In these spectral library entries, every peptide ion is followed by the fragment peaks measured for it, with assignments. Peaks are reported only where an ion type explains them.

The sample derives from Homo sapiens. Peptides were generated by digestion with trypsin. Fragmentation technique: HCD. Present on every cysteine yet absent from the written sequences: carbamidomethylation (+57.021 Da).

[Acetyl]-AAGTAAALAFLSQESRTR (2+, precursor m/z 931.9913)
112.087 : 10 immonium R-17; 175.119 : 41 y1; 185.093 : 17 b2; 242.114 : 30 b3; 276.166 : 17 y2; 315.165 : 12 a4; 325.151 : 44 b4-18; 343.161 : 40 b4
396.188 : 79 b5-18; 414.198 : 52 b5; 485.236 : 100 b6; 502.272 : 11 y4-17; 519.302 : 31 y4; 556.271 : 84 b7; 669.355 : 30 b8; 689.871 : 9 y12^2
740.393 : 28 b9; 846.401 : 31 y7-17; 863.429 : 14 y7; 887.461 : 10 b10; 922.983 : 57 precursor-18^2; 959.490 : 21 y8-17; 976.511 : 11 y8; 1106.554 : 36 y9-17
1123.595 : 17 y9; 1177.595 : 38 y10-17; 1194.617 : 20 y10; 1290.678 : 26 y11-17; 1307.701 : 11 y11; 1361.729 : 21 y12-17; 1378.745 : 10 y12; 1432.745 : 12 y13-17
Est. probability: 99%

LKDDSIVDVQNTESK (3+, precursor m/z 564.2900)
129.102 : 45 y1-18; 147.113 : 21 y1; 234.144 : 22 y2; 559.269 : 59 b5; 578.276 : 82 y5; 672.362 : 95 b6; 689.309 : 60 y6-17; 706.331 : 79 y6
805.396 : 42 y7; 886.452 : 88 b8; 920.432 : 100 y8
Est. probability: 99%

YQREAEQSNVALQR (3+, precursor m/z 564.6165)
136.075 : 29 immonium Y; 175.118 : 20 y1; 202.082 : 7 internal SN; 275.101 : 4 b2-17; 285.164 : 4 y2-18; 286.149 : 11 y2-17; 292.127 : 5 b2; 303.176 : 11 y2
416.259 : 35 y3; 448.227 : 5 b3; 453.205 : 4 b7^2; 470.270 : 6 y4-17; 486.231 : 5 internal REAE; 487.296 : 100 y4; 577.268 : 7 b4; 586.364 : 30 y5
620.313 : 5 a5; 648.306 : 14 b5; 683.379 : 5 y6-17; 692.354 : 4 y12-17^2; 700.409 : 19 y6; 700.862 : 5 y12^2; 749.352 : 6 a6; 770.416 : 9 y7-17
777.348 : 28 b6; 787.441 : 16 y7; 905.409 : 8 b7; 1106.474 : 7 b9
Est. probability: 99%